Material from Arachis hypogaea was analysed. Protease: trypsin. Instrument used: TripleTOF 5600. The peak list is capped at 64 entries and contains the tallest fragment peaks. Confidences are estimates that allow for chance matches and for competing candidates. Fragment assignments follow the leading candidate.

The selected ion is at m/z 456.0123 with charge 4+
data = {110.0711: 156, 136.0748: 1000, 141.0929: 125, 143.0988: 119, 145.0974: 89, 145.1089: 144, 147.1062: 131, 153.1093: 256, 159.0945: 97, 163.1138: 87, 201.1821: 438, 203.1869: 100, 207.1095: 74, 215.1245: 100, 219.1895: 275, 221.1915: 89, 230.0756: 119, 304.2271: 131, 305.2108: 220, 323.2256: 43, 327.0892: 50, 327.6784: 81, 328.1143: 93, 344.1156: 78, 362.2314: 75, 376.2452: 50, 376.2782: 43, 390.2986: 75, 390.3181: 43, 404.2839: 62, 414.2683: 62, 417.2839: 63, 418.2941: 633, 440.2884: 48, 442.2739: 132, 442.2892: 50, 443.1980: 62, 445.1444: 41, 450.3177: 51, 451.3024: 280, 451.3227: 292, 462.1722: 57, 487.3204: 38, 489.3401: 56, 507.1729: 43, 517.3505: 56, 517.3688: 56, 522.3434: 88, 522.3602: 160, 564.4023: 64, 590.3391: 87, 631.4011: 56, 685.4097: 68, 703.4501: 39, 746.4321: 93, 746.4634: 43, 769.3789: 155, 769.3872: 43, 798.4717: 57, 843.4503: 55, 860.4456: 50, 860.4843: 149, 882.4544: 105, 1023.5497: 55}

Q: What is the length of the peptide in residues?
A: It has 10 residues.

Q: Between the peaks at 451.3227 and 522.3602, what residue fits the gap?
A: The match is alanine (A): gap 71.0375, residue mass 71.0371.

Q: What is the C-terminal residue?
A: Lysine, i.e. K.

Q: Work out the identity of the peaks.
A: 451.3227 y1 | 522.3602 y2 | 418.2941 b1 | 517.3688 b2 | 631.4011 b3 | 746.4321 b4 | 860.4843 b5 | 1023.5497 b6 | 843.4503 b5-NH3 | 390.2986 a1 | 136.0748 immonium Y

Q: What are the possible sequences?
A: [iTRAQ8plex]-IVNDNYLYAK[iTRAQ8plex] (prob. 99%)

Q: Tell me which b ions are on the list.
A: b1, b2, b3, b4, b5 and b6.

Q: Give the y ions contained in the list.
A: y1 and y2.